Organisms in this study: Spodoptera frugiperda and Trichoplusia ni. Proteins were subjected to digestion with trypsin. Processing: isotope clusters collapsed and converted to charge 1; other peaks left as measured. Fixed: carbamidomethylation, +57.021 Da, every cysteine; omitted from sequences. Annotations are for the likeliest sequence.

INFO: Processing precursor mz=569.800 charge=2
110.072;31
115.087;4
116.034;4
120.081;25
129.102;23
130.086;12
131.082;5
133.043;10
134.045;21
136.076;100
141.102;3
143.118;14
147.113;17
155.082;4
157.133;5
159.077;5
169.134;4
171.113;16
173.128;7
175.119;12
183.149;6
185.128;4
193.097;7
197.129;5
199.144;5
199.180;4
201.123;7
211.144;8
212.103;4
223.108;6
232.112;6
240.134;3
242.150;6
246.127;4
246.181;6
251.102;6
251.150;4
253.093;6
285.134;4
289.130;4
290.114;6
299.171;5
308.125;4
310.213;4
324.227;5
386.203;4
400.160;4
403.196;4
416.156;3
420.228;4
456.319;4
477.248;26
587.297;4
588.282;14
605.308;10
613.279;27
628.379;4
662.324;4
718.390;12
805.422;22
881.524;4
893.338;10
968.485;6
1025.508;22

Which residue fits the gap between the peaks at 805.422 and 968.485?
Taking the difference yields 163.063, in agreement with tyrosine (Y), residue mass 163.063.

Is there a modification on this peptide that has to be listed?
Negative.

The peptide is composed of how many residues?
The peptide has 10 residues.

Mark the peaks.
y1 +K 147.113 | y3 +LC 420.228 | y4 +G 477.248 | y5 +Q 605.308 | y6 +L 718.390 | y7 +S 805.422 | y8 +Y 968.485 | y9 +G 1025.508 | b2 +IG 171.113 | y1-18 129.102 | y1-17 130.086 | y2-18 289.130 | y2-17 290.114 | y5-17 588.282 | b4-18 403.196 | a2 143.118 | SL-28 internal 173.128 | SL internal 201.123 | YS-28 internal 223.108 | LQ internal 242.150 | YS internal 251.102 | LQG internal 299.171 | GYS internal 308.125 | SLQG internal 386.203 | C(cam) immonium 133.043 | Y immonium 136.076

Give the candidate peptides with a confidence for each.
IGYSLQGLCK [99%]

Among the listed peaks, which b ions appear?
b2.

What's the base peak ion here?
m/z: 136.076 | Ion: Y immonium | Description: the immonium ion of tyrosine

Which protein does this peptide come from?
Phosphate carrier protein, mitochondrial (LOC118278624, A0A9R0E7A5, Spodoptera frugiperda), residues 120 to 129; number of other genes with the same peptide: 2.

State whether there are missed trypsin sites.
No missed sites.